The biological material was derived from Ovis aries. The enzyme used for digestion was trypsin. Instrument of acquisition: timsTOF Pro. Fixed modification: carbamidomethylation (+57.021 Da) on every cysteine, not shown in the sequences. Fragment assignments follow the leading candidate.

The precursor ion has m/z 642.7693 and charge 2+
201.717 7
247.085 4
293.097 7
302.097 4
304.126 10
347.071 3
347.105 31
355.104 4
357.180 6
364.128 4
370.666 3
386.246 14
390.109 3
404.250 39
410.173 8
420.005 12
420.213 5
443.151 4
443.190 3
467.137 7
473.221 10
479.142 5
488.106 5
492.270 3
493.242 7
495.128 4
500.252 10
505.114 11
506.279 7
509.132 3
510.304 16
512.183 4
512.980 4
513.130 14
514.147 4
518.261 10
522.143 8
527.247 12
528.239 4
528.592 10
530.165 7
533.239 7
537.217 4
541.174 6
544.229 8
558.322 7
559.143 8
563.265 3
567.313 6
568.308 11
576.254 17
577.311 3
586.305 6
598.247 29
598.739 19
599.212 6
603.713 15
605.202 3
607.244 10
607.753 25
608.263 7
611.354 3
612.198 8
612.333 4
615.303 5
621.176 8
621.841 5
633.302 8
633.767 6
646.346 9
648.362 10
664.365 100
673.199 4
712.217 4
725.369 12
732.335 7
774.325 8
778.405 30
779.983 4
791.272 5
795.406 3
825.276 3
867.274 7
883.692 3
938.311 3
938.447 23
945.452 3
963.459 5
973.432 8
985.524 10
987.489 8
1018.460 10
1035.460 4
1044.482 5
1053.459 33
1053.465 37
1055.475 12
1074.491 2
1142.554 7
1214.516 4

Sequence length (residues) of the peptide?
Residue count: 11.

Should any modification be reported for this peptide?
None to report.

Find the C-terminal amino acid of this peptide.
It is lysine (K).

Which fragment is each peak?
{"404.250": "y4", "567.313": "y5", "664.365": "y6", "778.405": "y7", "938.447": "y8", "1053.465": "y9", "347.105": "b3", "621.176": "b5", "938.311": "b8", "1035.460": "y9-H2O", "598.247": "y10-H2O^2", "598.739": "y10-NH3^2", "633.767": "parent-H2O^2", "390.109": "int DCN", "518.261": "int PYGTV"}

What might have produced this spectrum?
ACDCNPYGTVK
Posterior probability: 0.99
Competing matches: nothing close

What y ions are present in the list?
y4, y5, y6, y7, y8 and y9.

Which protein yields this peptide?
Laminin subunit gamma 1 (LAMC1, A0AC11AXI8), residues 882 to 892 (shared; other genes: 1).